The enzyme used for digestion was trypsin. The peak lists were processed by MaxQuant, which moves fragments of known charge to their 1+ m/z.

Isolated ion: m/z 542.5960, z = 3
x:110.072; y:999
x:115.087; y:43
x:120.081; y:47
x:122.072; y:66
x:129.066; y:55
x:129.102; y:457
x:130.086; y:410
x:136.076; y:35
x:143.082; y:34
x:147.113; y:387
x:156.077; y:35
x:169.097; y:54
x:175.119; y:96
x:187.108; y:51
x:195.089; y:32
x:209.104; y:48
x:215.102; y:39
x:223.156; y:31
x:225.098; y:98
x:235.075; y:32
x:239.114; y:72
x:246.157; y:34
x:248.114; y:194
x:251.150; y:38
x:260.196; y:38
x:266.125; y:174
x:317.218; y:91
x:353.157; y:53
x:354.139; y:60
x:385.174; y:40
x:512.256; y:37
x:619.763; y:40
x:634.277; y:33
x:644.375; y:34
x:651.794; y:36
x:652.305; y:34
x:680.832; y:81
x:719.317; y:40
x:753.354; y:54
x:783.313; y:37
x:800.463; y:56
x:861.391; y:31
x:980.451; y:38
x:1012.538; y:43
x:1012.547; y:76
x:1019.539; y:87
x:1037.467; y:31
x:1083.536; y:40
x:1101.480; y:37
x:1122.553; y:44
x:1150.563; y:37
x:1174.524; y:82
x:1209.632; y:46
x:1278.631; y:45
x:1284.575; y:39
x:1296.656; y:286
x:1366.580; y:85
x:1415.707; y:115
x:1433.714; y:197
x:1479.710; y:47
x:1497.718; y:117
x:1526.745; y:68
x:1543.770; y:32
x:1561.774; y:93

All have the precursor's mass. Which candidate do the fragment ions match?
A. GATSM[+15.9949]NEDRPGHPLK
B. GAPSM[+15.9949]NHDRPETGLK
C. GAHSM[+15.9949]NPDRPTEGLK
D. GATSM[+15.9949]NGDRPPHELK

Chosen: C (GAHSM[+15.9949]NPDRPTEGLK). How many b and y ions does each candidate match? 5 for A, 7 for B, 11 for C and 5 for D.

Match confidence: almost certain
Annotation: 110.072 H immonium; 129.066 b2; 129.102 y1-H2O; 130.086 y1-NH3; 147.113 y1; 209.104 int(AH); 225.098 int(HS); 235.075 int(SM[+15.9949]); 248.114 b3-H2O; 260.196 y2; 266.125 b3; 317.218 y3; 353.157 b4; 385.174 int(PTEG); 680.832 y12²⁺; 800.463 y7; 1012.538 y9; 1296.656 y12-CH4SO; 1366.580 b13; 1433.714 y13-CH4SO; 1479.710 y13-H2O; 1497.718 y13